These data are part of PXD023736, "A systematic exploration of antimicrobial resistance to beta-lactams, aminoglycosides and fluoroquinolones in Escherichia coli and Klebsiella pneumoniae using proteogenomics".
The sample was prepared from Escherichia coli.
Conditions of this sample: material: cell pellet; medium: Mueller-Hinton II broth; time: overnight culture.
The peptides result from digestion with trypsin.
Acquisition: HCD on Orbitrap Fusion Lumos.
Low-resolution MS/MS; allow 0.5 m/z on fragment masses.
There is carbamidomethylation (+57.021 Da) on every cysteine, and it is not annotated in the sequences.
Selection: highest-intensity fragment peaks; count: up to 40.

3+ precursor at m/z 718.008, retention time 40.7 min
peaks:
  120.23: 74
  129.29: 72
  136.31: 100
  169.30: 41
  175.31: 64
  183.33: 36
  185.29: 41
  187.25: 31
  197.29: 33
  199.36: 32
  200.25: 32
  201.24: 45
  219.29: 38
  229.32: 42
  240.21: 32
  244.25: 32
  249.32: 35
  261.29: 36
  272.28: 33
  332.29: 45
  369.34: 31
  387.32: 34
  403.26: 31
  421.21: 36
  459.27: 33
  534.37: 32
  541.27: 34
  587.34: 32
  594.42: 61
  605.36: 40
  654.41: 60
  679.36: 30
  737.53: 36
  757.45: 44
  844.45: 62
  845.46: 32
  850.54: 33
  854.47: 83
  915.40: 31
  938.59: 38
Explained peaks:
175.31: y1
594.42: y5
757.45: y6
844.45: y7
915.40: y8
938.59: y17^2
249.32: a2
120.23: imm(F)
136.31: imm(Y)
845.46: y7 iso1
Ranked matches:
- YLGAREEPSSFASYGTW[Trp->Kynurenin]AR (prob. 0.35)
- another sequence or form (prob. 0.65)
Precursor neutral mass: 2151.002 Da